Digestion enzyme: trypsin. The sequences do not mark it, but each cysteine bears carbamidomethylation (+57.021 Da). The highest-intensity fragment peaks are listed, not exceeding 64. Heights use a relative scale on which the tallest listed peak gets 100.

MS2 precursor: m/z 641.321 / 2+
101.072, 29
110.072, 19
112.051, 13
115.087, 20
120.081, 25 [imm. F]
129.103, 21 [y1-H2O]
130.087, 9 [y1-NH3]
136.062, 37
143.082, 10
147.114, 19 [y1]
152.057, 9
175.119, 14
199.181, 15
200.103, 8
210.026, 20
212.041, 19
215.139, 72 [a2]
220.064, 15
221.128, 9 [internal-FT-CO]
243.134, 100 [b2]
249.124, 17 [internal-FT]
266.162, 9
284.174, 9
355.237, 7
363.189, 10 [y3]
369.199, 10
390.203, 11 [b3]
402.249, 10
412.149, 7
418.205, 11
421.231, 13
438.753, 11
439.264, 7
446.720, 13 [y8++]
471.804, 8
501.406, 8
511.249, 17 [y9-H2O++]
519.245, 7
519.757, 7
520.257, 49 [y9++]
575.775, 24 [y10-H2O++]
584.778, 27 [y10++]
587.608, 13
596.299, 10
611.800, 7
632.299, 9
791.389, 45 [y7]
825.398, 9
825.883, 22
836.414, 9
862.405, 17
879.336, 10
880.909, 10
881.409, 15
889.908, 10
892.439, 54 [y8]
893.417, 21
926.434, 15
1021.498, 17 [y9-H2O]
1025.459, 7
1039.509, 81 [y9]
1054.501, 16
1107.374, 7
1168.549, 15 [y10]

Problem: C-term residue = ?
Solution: Lysine, symbol K.

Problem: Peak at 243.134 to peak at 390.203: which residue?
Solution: The observed gap, 147.069, agrees with the residue mass of phenylalanine (F), 147.068.

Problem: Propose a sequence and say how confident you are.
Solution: IEFTGNKETDK, probability 0.99

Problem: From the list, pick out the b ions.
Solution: b2 and b3.

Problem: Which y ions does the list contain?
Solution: y1, y3, y7, y8, y9 and y10.

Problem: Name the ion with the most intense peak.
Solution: It is b2 at m/z 243.134: the first 2 residues (IE), charge 1+.